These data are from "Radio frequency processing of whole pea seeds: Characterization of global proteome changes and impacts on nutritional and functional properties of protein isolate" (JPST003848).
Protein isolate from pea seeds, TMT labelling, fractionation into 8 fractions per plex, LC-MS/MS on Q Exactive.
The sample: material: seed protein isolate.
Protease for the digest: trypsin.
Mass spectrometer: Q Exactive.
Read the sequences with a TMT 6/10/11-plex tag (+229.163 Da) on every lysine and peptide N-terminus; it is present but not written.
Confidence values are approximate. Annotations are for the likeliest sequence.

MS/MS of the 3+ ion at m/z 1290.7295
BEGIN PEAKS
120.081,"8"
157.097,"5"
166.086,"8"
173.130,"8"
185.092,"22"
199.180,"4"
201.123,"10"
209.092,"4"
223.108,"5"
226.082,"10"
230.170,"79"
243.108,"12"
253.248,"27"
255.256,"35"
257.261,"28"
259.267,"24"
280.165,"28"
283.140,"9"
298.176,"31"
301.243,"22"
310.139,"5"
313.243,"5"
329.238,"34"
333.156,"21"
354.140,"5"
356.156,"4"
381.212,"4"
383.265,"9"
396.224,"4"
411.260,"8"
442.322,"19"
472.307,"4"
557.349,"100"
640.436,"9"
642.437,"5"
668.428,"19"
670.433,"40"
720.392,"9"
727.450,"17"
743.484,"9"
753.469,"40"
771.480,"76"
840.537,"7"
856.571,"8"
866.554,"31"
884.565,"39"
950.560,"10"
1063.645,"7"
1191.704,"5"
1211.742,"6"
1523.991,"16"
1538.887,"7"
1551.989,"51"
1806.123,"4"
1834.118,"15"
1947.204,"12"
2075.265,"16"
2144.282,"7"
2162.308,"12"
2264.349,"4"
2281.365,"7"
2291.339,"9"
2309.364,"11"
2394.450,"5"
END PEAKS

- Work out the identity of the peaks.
  166.09 y1; 223.11 y2; 310.14 y3; 720.39 y7; 329.24 b1; 442.32 b2; 557.35 b3; 670.43 b4; 771.48 b5; 884.57 b6; 1551.99 b10; 1834.12 b13; 1947.20 b14; 2075.27 b15; 2162.31 b16; 2309.36 b17; 753.47 b5-18; 866.55 b6-18; 2144.28 b16-18; 2291.34 b17-18; 301.24 a1; 642.44 a4; 743.48 a5; 856.57 a6; 1523.99 a10; 1806.12 a13; 2281.37 a17; 157.10 PS-28 internal; 173.13 LS-28 internal; 185.09 PS internal; 201.12 LS internal; 243.11 QN internal; 280.17 PSL-18 internal; 283.14 PGQ internal; 298.18 PSL internal; 396.22 PGQL internal; 411.26 TIPV internal; 472.31 NK internal; 668.43 PVNK internal; 120.08 immonium F; 230.17 whole tag

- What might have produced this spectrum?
  VLDLTIPVNKPGQLQSFLLSGTQNQPSLLSGF [99%]